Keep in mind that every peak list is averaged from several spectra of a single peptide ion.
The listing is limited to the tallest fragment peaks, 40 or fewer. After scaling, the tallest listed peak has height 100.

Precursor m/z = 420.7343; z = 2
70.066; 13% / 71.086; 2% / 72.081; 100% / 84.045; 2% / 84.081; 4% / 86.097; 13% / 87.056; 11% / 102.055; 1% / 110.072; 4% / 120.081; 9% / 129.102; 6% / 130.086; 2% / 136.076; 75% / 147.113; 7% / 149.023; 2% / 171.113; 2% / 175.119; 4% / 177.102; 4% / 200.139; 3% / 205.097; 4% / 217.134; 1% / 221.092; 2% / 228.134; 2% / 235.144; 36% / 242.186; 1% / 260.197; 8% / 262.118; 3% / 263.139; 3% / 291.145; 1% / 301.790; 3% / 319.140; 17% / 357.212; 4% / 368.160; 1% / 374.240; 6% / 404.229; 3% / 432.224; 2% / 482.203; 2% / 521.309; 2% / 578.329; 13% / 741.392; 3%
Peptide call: VYGFNLK (99%)
Protein: Hexuronate transporter (exuT, P0AA78)
Position in protein: 257-263
Ion assignments:
72.081 → V immonium
84.081 → K-NH3 immonium
86.097 → L/I immonium
87.056 → N immonium
120.081 → F immonium
129.102 → y1-H2O
130.086 → y1-NH3
136.076 → Y immonium
147.113 → y1
177.102 → internal-GF-CO
200.139 → internal-NL-CO
205.097 → internal-GF
221.092 → internal-YG
228.134 → internal-NL
235.144 → a2
242.186 → y2-H2O
260.197 → y2
262.118 → internal-FN
263.139 → b2
319.140 → internal-GFN
357.212 → y3-NH3
368.160 → internal-YGF
374.240 → y3
432.224 → internal-GFNL
482.203 → internal-YGFN
521.309 → y4
578.329 → y5
741.392 → y6

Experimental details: Biological source: Escherichia coli. Tandem mass spectra were obtained by HCD.